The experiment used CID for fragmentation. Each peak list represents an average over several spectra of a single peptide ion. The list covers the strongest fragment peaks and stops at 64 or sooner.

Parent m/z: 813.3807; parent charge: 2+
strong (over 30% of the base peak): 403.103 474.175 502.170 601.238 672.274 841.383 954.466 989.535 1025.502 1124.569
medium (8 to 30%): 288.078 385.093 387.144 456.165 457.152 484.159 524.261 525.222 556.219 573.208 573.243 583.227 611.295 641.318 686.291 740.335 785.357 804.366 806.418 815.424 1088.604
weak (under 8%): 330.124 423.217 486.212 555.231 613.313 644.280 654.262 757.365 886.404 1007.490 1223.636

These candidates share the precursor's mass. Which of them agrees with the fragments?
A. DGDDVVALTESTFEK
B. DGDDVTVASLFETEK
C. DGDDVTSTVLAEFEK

The peptide is DGDDVVALTESTFEK (A).

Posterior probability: 99%
Fragment matches: 288.078 b3+, 330.124 int. DDV, 385.093 b4-H2O+, 387.144 int. GDDV, 403.103 b4+, 423.217 y3+, 474.175 a5+, 484.159 b5-H2O+, 502.170 b5+, 524.261 y4+, 573.243 a6+, 583.227 b6-H2O+, 601.238 b6+, 611.295 y5+, 644.280 a7+, 654.262 b7-H2O+, 672.274 b7+, 740.335 y6+, 757.365 a8+, 785.357 b8+, 804.366 precursor-H2O++, 841.383 y7+, 886.404 b9+, 954.466 y8+, 1007.490 y9-H2O+, 1025.502 y9+, 1124.569 y10+, 1223.636 y11+